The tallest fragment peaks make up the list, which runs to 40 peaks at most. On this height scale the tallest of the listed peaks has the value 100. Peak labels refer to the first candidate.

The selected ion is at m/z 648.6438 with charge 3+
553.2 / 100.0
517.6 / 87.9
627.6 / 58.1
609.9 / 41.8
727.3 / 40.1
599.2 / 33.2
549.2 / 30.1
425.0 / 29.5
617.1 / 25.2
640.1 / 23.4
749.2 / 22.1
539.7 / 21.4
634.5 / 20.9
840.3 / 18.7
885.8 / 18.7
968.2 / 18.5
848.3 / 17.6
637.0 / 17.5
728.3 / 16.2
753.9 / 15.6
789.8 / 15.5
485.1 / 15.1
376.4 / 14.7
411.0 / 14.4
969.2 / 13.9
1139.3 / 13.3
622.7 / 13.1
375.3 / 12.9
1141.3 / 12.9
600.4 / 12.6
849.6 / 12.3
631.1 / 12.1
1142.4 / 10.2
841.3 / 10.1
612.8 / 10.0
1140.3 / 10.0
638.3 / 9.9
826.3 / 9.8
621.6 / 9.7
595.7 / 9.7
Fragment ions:
599.2 → y4
727.3 → y5 +Q
840.3 → y6 +L
485.1 → y8++ +GA
549.2 → y9++ +Q
749.2 → b4
848.3 → b5 +V
517.6 → b7++ +QG
553.2 → b8++ +A
539.7 → y9-H2O++
600.4 → y4 isotope
728.3 → y5 isotope
841.3 → y6 isotope
Proposed peptide: (tmt)-EM(ox)QDVQGALQC(cam)YTR (secure, 99%)
Modifications: a TMT 6/10/11-plex tag on the N-terminus, oxidation on M2 and carbamidomethylation on C11
Molecular formula: C77[13C]4H131N22[15N]O28S2
Intensity explained: 47%
Cleavages seen: 7 of 13
Source protein: UDP-N-acetylglucosamine--peptide N-acetylglucosaminyltransferase 110 kDa subunit (OGT, O15294)
Species: Homo sapiens
Neutral mass: 1942.910 Da
Order not fixed by the main ion series: E1-D4, C11-R14

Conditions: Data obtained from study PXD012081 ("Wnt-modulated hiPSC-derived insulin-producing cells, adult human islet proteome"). Species sampled: Homo sapiens. Sample conditions: run type: fraction series; material: hiPSC-derived pancreatic endocrine cells and adult pancreatic islets (mixed in TMT pool); extract: basic pH reversed-phase peptide fraction. enzyme=trypsin. Fragmentation by CID; spectra measured on Orbitrap Fusion. Fragments were measured at unit resolution, so match them within 0.5 m/z.